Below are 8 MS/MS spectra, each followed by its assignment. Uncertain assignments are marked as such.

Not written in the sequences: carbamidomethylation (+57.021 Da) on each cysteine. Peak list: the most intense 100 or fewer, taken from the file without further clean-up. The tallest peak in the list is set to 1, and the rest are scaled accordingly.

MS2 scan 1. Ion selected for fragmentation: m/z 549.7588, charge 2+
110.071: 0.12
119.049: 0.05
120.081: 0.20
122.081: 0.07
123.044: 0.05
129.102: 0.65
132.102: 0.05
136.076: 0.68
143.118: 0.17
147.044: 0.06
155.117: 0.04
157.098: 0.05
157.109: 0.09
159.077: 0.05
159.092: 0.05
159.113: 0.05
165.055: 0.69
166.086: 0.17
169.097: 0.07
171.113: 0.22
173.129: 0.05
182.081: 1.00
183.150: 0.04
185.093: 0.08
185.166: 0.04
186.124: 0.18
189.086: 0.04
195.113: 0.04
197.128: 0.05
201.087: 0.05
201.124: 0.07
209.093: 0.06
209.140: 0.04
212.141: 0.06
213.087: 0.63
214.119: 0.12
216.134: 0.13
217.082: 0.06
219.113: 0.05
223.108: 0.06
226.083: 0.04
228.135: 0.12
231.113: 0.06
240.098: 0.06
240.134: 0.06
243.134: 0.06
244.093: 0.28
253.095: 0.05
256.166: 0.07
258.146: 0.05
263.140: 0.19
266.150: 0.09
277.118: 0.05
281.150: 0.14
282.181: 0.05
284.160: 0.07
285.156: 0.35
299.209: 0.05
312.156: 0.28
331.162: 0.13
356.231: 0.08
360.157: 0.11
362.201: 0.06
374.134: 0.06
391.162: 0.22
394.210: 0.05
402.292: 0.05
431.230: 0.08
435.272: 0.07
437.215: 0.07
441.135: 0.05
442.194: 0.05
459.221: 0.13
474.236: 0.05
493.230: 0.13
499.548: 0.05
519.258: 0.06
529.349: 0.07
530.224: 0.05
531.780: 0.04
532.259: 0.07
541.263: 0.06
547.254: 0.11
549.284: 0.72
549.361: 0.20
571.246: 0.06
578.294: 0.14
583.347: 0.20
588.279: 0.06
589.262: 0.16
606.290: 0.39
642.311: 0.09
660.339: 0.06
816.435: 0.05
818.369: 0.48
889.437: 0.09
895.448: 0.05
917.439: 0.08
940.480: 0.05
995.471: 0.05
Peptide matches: {"SKDQFPDVY": "95%"}
Precursor error: +0.1 ppm; Matched intensity: 36%; Backbone bonds with an ion: 6 of 8; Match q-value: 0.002; Stretches of unproven order: S1-K2, P6-D7
Peak annotations:
  182.081 y1+ +Y
  281.150 y2+ +V
  493.230 y4+ +PD
  216.134 b2+ +SK
  331.162 b3+ +D
  459.221 b4+ +Q
  606.290 b5+ +F
  818.369 b7+ +PD
  917.439 b8+ +V
  263.140 y2-H2O+
  442.194 b4-NH3+
  588.279 b5-H2O+
  589.262 b5-NH3+
  578.294 a5+
  889.437 a8+
  312.156 PDV internal
  360.157 FPD internal
  391.162 DQF internal
  519.258 KDQF internal
  120.081 imm(F)
  136.076 imm(Y)

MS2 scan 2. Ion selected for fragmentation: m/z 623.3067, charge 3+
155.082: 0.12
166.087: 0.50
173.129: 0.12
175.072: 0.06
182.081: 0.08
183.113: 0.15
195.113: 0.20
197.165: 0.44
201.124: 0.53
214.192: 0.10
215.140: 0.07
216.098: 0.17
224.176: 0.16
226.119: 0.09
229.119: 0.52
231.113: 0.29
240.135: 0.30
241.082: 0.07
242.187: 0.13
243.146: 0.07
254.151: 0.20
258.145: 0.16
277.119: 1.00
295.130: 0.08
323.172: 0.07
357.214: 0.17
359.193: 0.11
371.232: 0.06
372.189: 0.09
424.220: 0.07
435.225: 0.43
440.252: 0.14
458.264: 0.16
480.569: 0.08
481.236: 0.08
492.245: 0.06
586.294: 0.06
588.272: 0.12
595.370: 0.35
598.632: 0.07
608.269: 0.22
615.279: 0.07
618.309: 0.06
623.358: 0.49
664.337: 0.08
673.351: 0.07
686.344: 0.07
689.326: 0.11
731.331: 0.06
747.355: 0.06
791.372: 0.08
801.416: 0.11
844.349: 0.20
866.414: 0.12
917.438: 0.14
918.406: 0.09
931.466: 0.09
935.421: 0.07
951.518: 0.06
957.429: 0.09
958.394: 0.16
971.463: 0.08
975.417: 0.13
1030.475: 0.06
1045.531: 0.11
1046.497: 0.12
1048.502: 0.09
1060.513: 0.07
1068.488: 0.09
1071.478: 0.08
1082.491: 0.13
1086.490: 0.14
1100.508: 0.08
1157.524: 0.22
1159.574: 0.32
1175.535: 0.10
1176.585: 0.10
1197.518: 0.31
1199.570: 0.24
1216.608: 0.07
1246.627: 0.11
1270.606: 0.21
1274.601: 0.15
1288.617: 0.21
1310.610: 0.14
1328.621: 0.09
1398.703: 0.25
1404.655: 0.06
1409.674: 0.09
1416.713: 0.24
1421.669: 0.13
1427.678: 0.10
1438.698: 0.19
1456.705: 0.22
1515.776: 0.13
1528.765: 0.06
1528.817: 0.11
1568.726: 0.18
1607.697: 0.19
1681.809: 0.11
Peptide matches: none found

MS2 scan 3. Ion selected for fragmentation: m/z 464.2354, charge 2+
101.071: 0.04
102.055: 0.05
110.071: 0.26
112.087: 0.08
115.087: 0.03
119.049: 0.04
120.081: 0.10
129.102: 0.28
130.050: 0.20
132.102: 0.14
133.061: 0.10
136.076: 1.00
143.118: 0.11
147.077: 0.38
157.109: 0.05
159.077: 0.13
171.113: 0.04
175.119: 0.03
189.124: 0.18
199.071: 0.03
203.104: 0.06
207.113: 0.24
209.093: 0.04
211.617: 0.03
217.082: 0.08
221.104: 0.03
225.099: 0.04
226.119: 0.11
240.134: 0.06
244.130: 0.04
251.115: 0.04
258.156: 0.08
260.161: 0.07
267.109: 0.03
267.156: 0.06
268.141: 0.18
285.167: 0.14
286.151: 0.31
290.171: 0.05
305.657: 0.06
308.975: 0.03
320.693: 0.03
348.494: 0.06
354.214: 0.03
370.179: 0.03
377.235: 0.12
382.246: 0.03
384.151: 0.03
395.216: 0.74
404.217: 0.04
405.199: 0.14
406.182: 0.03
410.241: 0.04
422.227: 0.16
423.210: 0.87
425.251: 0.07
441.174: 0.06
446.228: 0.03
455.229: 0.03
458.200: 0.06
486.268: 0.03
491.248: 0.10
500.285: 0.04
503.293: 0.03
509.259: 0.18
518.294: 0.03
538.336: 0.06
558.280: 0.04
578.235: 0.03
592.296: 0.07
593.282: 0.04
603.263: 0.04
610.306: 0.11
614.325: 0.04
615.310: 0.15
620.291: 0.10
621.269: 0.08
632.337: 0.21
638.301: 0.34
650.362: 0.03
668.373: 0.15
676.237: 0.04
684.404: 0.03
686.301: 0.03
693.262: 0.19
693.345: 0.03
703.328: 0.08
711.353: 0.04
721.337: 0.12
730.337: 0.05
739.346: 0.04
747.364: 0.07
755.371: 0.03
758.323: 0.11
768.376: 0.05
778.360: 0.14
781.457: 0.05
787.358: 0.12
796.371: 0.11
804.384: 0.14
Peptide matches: {"QRHSETGL": "95%"}
Precursor error: -0.8 ppm; Matched intensity: 27%; Backbone bonds with an ion: 6 of 7; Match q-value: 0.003; Stretches of unproven order: Q1-R2
Peak annotations:
  132.102 y1+ +L
  189.124 y2+ +G
  290.171 y3+ +T
  285.167 b2+ +QR
  422.227 b3+ +H
  509.259 b4+ +S
  638.301 b5+ +E
  739.346 b6+ +T
  370.179 b6++
  796.371 b7+ +G
  171.113 y2-H2O+
  267.156 b2-H2O+
  268.141 b2-NH3+
  404.217 b3-H2O+
  405.199 b3-NH3+
  491.248 b4-H2O+
  620.291 b5-H2O+
  621.269 b5-NH3+
  721.337 b6-H2O+
  778.360 b7-H2O+
  101.071 a1+
  610.306 a5+
  711.353 a6+
  768.376 a7+
  455.229 precursor-H2O++
  102.055 imm(E)
  110.071 imm(H)
  112.087 imm(R-NH3)

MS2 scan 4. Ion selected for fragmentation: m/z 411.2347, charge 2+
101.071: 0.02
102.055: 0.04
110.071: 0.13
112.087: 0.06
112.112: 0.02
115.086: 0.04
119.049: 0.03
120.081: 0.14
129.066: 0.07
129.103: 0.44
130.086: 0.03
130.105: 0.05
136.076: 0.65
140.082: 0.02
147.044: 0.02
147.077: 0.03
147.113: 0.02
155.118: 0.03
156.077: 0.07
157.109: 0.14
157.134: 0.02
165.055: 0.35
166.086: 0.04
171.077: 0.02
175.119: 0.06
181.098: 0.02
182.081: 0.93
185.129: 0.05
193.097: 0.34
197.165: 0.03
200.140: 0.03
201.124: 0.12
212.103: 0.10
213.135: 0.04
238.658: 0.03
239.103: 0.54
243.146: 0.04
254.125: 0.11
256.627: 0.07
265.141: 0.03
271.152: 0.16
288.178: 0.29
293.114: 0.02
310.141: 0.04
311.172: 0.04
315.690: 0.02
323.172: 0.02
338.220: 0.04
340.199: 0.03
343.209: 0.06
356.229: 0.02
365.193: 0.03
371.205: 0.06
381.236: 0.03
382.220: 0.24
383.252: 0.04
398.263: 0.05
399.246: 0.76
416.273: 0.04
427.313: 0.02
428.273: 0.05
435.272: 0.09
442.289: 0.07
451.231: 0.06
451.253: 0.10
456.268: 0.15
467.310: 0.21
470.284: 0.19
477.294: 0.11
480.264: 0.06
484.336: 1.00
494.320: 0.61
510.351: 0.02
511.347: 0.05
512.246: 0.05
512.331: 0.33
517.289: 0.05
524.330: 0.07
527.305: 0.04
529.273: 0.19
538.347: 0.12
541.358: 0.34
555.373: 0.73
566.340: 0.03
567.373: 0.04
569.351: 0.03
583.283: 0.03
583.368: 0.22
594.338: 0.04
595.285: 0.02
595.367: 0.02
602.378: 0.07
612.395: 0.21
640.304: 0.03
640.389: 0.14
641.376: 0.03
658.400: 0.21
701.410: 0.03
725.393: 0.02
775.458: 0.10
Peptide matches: {"RNKIAGY": "90%"}
Precursor error: -0.8 ppm; Matched intensity: 52%; Backbone bonds with an ion: 5 of 6; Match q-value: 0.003; Stretches of unproven order: R1-N2
Peak annotations:
  182.081 y1+ +Y
  239.103 y2+ +G
  310.141 y3+ +A
  271.152 b2+ +RN
  399.246 b3+ +K
  512.331 b4+ +I
  583.368 b5+ +A
  640.389 b6+ +G
  254.125 b2-NH3+
  381.236 b3-H2O+
  382.220 b3-NH3+
  494.320 b4-H2O+
  566.340 b5-NH3+
  484.336 a4+
  555.373 a5+
  612.395 a6+
  356.229 NKI internal
  112.087 imm(R-NH3)
  136.076 imm(Y)

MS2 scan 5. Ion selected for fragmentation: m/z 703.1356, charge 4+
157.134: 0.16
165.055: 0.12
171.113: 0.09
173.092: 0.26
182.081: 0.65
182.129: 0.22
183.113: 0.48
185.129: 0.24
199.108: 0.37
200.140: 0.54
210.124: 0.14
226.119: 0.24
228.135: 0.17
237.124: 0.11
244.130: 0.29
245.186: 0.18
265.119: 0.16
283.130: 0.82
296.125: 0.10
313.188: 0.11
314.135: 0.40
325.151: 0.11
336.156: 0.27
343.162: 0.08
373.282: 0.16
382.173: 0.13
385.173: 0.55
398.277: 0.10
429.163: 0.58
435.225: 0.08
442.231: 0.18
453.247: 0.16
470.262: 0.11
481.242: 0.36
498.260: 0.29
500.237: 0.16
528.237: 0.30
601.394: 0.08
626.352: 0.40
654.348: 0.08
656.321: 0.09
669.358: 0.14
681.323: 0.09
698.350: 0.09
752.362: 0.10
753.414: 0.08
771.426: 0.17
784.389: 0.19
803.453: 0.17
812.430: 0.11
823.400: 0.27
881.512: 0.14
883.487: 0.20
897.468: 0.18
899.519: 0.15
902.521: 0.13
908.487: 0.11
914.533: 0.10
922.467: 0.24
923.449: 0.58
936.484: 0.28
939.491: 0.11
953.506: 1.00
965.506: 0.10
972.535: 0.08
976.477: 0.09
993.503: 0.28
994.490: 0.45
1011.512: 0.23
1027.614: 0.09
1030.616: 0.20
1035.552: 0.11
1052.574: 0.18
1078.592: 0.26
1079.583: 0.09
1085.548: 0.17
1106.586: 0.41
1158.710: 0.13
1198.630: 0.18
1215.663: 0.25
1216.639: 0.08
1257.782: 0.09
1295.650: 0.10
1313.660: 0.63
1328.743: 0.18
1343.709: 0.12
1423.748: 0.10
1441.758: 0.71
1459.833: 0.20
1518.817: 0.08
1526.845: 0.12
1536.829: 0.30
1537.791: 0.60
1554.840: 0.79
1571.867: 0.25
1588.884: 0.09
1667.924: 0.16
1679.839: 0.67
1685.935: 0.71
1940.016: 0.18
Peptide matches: {"QVDGVKPTDALPESDVKKVSDLDKLL": "99%"}
Precursor error: +0.4 ppm; Matched intensity: 35%; Backbone bonds with an ion: 14 of 25; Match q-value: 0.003; Stretches of unproven order: Q1-V2, G4-A10, S14-D15, S20-D21, L22-D23
Peak annotations:
  245.186 y2+ +LL
  373.282 y3+ +K
  601.394 y5+ +LD
  803.453 y7+ +SD
  902.521 y8+ +V
  1030.616 y9+ +K
  1158.710 y10+ +K
  1257.782 y11+ +V
  1459.833 y13+ +SD
  1588.884 y14+ +E
  1685.935 y15+ +P
  228.135 b2+ +QV
  343.162 b3+ +D
  1011.512 b10+
  1571.867 y14-NH3+
  1667.924 y15-H2O+
  210.124 b2-H2O+
  325.151 b3-H2O+
  382.173 b4-H2O+
  481.242 b5-H2O+
  922.467 b9-H2O+
  923.449 b9-NH3+
  993.503 b10-H2O+
  994.490 b10-NH3+
  1106.586 b11-H2O+
  200.140 a2+
  296.125 PTD-H2O internal
  314.135 PTD internal
  385.173 PTDA internal
  429.163 PESD internal
  442.231 KPTD internal
  498.260 PTDAL internal
  656.321 PESDVK internal

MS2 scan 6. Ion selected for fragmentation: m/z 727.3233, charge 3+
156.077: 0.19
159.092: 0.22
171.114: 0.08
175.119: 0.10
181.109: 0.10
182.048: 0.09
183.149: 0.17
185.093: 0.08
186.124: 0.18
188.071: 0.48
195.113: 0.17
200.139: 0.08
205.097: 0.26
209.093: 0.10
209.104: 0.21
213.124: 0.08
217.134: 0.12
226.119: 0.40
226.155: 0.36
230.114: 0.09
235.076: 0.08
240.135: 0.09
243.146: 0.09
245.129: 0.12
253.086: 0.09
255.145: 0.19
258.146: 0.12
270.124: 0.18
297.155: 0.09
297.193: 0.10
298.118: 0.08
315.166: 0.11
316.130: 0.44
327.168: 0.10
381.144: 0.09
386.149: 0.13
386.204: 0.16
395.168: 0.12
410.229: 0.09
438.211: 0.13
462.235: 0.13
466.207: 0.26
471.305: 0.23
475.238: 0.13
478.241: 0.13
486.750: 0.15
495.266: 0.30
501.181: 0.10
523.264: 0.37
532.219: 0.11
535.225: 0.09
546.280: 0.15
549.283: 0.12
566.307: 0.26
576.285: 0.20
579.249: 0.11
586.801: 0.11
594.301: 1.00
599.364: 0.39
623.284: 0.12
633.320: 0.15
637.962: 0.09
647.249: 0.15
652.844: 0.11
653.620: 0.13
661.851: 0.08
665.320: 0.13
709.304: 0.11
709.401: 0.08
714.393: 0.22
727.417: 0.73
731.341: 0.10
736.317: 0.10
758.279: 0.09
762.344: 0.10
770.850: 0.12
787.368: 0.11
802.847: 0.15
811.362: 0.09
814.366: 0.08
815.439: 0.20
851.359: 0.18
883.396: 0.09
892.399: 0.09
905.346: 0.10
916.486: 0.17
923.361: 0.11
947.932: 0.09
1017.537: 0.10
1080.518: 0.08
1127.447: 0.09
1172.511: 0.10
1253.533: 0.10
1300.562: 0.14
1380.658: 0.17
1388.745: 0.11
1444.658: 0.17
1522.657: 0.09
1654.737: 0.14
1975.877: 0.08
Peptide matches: {"KGEAHAPKSM[+15.9949]FEDCNKEW": "99%"}
Precursor error: +0.8 ppm; Matched intensity: 34%; Backbone bonds with an ion: 12 of 17; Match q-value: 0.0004; Stretches of unproven order: K1-G2, P7-K8, S9-M10, F11-E12, K16-E17
Peak annotations:
  205.097 y1+ +W
  462.235 y3+ +KE
  576.285 y4+ +N
  736.317 y5+ +C
  1127.447 y8+ +FED
  186.124 b2+ +KG
  315.166 b3+ +E
  386.204 b4+ +A
  523.264 b5+ +H
  594.301 b6+ +A
  410.229 b8++ +PK
  665.320 b12++
  1444.658 b13+ +D
  802.847 b14++ +C
  1975.877 b17+ +NKE
  316.130 y2-H2O+
  297.155 b3-H2O+
  185.093 b4-NH3++
  1380.658 b13-CH4SO+
  1654.737 b15-CH4SO+
  851.359 b15-NH3++
  495.266 a5+
  566.307 a6+
  297.193 APK internal
  395.168 GEAH internal
  532.219 CNKE internal
  159.092 imm(W)

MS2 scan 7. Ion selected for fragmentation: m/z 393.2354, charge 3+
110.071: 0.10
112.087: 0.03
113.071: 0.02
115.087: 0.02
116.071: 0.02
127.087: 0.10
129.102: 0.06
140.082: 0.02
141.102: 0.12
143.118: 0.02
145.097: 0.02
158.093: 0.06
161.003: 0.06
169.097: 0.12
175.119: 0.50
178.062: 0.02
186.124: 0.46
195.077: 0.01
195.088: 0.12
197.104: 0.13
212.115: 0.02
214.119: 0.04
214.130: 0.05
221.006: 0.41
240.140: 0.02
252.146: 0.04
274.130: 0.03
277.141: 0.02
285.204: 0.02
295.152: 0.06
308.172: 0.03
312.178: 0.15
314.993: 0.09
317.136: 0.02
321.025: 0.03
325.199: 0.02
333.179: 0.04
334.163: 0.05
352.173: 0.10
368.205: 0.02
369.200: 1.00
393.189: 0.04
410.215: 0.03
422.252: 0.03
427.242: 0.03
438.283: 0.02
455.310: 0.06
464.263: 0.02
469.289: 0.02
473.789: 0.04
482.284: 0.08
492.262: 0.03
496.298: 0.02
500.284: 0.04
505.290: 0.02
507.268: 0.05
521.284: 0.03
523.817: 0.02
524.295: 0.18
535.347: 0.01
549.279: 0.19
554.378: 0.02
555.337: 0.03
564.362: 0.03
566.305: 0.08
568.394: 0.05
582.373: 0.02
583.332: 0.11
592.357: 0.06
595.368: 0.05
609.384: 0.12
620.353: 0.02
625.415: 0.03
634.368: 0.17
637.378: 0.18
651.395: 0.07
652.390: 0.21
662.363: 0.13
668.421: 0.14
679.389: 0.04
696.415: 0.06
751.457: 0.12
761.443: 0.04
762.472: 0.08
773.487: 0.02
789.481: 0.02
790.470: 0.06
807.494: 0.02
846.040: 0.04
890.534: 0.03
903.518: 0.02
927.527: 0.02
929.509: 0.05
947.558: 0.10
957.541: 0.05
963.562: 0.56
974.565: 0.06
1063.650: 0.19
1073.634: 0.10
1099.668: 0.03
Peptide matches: none found

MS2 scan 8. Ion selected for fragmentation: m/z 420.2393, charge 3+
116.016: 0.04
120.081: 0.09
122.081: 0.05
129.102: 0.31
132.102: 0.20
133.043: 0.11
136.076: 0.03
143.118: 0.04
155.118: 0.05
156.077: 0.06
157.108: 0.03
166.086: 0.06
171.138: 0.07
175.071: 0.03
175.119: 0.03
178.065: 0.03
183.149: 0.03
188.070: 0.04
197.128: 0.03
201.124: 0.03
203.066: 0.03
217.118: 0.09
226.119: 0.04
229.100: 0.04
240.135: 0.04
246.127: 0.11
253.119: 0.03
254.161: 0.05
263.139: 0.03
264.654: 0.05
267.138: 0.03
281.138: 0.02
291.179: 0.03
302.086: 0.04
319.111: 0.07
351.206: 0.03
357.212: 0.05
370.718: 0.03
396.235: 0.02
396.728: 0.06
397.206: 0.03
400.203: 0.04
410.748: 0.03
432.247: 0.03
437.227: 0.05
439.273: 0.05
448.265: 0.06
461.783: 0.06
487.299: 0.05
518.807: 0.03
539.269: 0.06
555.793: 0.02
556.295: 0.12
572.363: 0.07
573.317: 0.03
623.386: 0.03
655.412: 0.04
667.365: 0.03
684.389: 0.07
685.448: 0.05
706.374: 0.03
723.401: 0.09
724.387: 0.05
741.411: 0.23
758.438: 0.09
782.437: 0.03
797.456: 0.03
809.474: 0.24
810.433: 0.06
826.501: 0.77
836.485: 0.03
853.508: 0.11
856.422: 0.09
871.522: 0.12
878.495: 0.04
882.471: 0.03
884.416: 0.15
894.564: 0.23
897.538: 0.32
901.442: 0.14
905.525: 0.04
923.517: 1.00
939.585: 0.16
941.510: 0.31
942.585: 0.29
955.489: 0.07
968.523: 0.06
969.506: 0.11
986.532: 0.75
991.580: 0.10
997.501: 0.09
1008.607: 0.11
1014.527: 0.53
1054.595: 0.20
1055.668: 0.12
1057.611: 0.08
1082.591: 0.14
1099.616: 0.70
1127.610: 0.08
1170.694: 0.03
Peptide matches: {"RRNEKGICIL": "90%"}
Precursor error: -1.2 ppm; Matched intensity: 29%; Backbone bonds with an ion: 6 of 9; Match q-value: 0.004; Stretches of unproven order: N3-E4, I7-C8
Peak annotations:
  132.102 y1+ +L
  157.108 b2++ +RR
  556.295 b4+ +NE
  684.389 b5+ +K
  741.411 b6+ +G
  1014.527 b8+ +IC
  1127.610 b9+ +I
  539.269 b4-NH3+
  667.365 b5-NH3+
  723.401 b6-H2O+
  724.387 b6-NH3+
  836.485 b7-H2O+
  997.501 b8-NH3+
  555.793 b9-NH3++
  986.532 a8+
  1099.616 a9+
  133.043 imm(C(cam))

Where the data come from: Species sampled: Caenorhabditis elegans. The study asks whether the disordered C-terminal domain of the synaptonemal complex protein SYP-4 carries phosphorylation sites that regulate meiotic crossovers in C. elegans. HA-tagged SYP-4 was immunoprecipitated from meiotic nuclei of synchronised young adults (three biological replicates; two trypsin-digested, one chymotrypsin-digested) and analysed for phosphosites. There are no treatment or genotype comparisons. Enzyme used for proteolysis: chymotrypsin.